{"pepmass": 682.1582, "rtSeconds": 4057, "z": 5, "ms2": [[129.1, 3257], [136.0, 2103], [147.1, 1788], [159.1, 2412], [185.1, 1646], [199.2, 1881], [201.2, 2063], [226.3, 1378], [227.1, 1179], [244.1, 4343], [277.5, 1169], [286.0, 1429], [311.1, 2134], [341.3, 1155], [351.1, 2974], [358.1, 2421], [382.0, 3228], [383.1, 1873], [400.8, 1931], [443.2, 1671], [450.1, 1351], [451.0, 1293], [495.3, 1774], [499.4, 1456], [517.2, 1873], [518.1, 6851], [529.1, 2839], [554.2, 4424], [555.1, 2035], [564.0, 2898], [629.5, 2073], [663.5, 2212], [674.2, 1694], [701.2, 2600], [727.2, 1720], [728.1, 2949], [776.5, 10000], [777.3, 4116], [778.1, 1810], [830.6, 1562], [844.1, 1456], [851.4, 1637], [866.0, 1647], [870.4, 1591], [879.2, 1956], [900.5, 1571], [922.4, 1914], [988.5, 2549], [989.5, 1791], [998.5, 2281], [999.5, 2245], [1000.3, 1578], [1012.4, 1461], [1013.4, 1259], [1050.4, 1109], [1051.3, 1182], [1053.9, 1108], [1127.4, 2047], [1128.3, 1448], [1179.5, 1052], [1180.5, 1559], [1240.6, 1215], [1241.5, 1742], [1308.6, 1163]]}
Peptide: IMHFPTWVDLKGEDSVPETVHHVVVPVNPK
Confidence: 99%
Competing matches: none close
Theoretical neutral mass: 3405.7544 Da
Error: +0.1 ppm
From protein: ATP-dependent RNA helicase DDX1 (ddx1, A2VD92)
Organism: Xenopus laevis
Measured neutral mass: 3405.755 Da
Order not fixed by the main ion series: I1-H3, P5-T6, W7-V8, K11-S15, P17-E18, T19-H21, P26-V27
Assignments: 147.1: y(1) +K | 244.1: y(2) +P | 358.1: y(3) +N | 554.2: y(5) +PV | 851.4: y(8) +VVV | 988.5: y(9) +H | 663.5: y(12)^2+ +TVH | 776.5: y(14)^2+ +PE | 382.0: b(3) +IMH | 529.1: b(4) +F | 727.2: b(6) +PT | 1012.4: b(8) +WV | 1127.4: b(9) +D | 1240.6: b(10) +L | 879.2: b(15)^2+ | 129.1: y(1)-18 | 1308.6: y(12)-17 | 159.1: imm(W) | 555.1: y(5) M+1 | 989.5: y(9) M+1 | 1128.3: b(9) M+1

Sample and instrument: Sampled organism(s): Xenopus laevis. Sample conditions: material: egg extract; extract: biotinylated H3.3 N-terminal tail peptide pull-down, streptavidin beads. Digest: trypsin. The spectra come from Orbitrap Fusion, and fragmentation was by HCD. Fragment tolerance: 0.5 m/z.